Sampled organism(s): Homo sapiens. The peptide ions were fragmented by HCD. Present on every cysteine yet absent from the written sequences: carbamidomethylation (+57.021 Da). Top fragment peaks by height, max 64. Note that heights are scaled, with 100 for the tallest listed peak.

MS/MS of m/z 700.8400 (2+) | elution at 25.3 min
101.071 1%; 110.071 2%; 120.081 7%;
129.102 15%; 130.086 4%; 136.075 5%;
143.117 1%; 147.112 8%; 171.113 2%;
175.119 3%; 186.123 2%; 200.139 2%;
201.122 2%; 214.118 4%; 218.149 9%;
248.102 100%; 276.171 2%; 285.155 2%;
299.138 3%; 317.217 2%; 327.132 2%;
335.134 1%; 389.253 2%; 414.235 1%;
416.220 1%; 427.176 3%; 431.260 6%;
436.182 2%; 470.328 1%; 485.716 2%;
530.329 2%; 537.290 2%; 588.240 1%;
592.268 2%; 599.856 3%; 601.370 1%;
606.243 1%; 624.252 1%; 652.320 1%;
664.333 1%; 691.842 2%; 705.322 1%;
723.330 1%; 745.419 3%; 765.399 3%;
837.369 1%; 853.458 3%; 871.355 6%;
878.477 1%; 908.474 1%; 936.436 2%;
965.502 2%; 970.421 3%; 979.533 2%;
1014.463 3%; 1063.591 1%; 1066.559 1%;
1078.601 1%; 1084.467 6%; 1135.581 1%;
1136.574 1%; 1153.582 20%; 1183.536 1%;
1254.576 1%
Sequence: (carb)-GFSTGYGSAVNVAK [99%]
Mods: carbamylation on the N-terminus; Elemental formula: C61H93N17O21; Calculated mass: 1399.6732 Da; Precursor error: -5.5 ppm; Share of listed intensity explained: 80%; Cleavages seen: 11 of 13
Matched peaks: 248.102 b2; 1153.582 y12; 129.102 y1-H2O; 218.149 y2; 147.112 y1; 120.081 imm. F; 1084.467 b11; 431.260 y4; 871.355 b9; 136.075 imm. Y; 130.086 y1-NH3; 214.118 internal VN; 970.421 b10; 745.419 y8; 317.217 y3; 691.842 precursor-H2O^2; 965.502 y10; 201.122 y2-NH3; 530.329 y5; 171.113 internal AV; 436.182 b4; 200.139 y2-H2O; 285.155 internal AVN; 186.123 internal VN-CO; 1183.536 b12; 1066.559 y11; 335.134 b3; 1135.581 y12-H2O; 1254.576 b13; 908.474 y9; 414.235 y4-NH3; 143.117 internal AV-CO; 601.370 y6